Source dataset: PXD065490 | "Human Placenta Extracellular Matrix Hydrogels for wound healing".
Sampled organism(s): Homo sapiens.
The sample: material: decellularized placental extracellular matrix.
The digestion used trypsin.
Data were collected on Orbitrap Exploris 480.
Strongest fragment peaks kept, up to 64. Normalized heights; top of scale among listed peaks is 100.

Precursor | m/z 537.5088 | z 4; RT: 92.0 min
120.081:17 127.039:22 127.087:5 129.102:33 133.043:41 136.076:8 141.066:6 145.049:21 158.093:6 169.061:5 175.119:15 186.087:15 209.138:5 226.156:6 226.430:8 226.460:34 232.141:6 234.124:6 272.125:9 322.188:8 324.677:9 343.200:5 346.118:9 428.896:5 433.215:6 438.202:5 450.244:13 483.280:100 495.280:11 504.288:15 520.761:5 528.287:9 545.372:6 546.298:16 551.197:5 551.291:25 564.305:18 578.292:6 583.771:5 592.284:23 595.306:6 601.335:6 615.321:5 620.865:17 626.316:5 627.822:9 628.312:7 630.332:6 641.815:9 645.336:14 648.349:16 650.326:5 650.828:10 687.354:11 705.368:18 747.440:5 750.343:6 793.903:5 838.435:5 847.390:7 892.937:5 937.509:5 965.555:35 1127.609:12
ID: ANC[+57.0215]PTKRPEEVC[+57.0215]GPTQFR (firm, 99%)
Modifications: carbamidomethylation on C3 and carbamidomethylation on C12; Precursor error: +0.6 ppm; Protein's organism: Homo sapiens; Measured neutral mass: 2146.006 Da; Specificity: one end was not made by the enzyme
Ion assignments: 120.081 is Imm-F, 133.043 is Imm-C(cam), 158.093 is a2, 169.061 is b2-NH3, 175.119 is y1, 186.087 is b2, 322.188 is y2, 324.677 is y5++, 346.118 is b3, 433.215 is y3-NH3, 450.244 is y3, 551.291 is y4, 583.771 is b10-NH3++, 592.284 is b10++, 630.332 is y5-H2O, 641.815 is b11++, 648.349 is y5, 687.354 is y6-H2O, 705.368 is y6, 750.343 is b13++, 847.390 is y7-H2O, 892.937 is y15-NH3++